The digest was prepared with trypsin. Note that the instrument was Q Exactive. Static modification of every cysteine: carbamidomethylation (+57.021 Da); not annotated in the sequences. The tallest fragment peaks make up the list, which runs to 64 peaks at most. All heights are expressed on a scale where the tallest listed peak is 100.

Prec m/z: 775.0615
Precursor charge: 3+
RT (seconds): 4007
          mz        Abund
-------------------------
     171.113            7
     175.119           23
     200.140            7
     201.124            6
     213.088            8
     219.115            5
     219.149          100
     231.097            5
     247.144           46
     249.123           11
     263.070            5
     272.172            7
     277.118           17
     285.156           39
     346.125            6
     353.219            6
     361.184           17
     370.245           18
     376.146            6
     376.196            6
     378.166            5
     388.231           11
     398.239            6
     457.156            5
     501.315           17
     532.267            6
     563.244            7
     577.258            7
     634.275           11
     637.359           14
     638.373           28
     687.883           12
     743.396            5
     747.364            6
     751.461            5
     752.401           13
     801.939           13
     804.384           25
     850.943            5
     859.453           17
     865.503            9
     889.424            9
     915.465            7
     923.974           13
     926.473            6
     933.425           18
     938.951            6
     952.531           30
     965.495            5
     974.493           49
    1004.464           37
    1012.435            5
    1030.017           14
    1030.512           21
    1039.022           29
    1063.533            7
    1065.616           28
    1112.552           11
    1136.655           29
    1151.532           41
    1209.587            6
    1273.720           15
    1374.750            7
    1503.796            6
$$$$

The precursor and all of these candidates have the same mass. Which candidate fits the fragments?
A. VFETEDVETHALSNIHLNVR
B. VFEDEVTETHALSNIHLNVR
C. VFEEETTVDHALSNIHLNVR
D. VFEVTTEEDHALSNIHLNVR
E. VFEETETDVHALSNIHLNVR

A
Matches (b and y ions) = 22 for A, 19 for B, 16 for C, 15 for D and 16 for E.

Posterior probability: 99%
Peak assignments: y1 +R (175.119), y3 +NV (388.231), y4 +L (501.315), y5 +H (638.373), y6 +I (751.461), y7 +N (865.503), y8 +S (952.531), y9 +L (1065.616), y10 +A (1136.655), y11 +H (1273.720), y11^2+ (637.359), y12 +T (1374.750), y12^2+ (687.883), y13 +E (1503.796), y13^2+ (752.401), y14^2+ +V (801.939), y15^2+ +D (859.453), y16^2+ +E (923.974), y17^2+ +T (974.493), y18^2+ +E (1039.022), y19^2+ +F (1112.552), b2 +VF (247.144), y13-H2O^2+ (743.396), y15-NH3^2+ (850.943), y16-NH3^2+ (915.465), y17-H2O^2+ (965.495), y18-H2O^2+ (1030.017), y18-NH3^2+ (1030.512), a2 (219.149), internal LS (201.124), internal ET-H2O (213.088), internal ET (231.097), internal FE-CO (249.123), internal FE (277.118), internal TED (346.125), internal FET (378.166)